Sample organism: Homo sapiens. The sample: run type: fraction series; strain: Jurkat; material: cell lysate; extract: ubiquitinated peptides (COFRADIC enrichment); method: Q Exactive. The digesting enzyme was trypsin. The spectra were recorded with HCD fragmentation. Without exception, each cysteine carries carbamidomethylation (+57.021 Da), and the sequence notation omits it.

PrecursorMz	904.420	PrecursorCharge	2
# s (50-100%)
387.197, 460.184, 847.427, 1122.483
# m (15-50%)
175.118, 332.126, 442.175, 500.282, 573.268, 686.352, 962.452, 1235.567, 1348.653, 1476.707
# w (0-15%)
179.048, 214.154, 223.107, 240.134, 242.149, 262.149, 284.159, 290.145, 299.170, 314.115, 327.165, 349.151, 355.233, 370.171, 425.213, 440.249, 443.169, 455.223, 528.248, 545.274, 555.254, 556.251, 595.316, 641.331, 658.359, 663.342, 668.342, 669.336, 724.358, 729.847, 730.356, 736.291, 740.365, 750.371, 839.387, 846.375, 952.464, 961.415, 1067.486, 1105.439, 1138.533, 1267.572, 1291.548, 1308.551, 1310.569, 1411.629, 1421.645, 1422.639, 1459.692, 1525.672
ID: (carb)-CKQLICDPSYIPDR, probability 0.90
Modifications: carbamylation on the N-terminus
Chemical formula: C76H122N22O25S2
Protein's organism: Homo sapiens
Ions assigned:
175.118: y1
214.154: int QL-CO
242.149: int QL
290.145: y2
355.233: int QLI
370.171: y3-NH3
387.197: y3
443.169: b3-NH3
500.282: y4
556.251: b4-NH3
663.342: y5
669.336: b5-NH3
729.847: y12-H2O++
750.371: y6
847.427: y7
961.415: b7
962.452: y8
1122.483: y9
1235.567: y10
1291.548: b10-NH3
1348.653: y11
1421.645: b11
1422.639: b11 isotope
1459.692: y12-NH3
1476.707: y12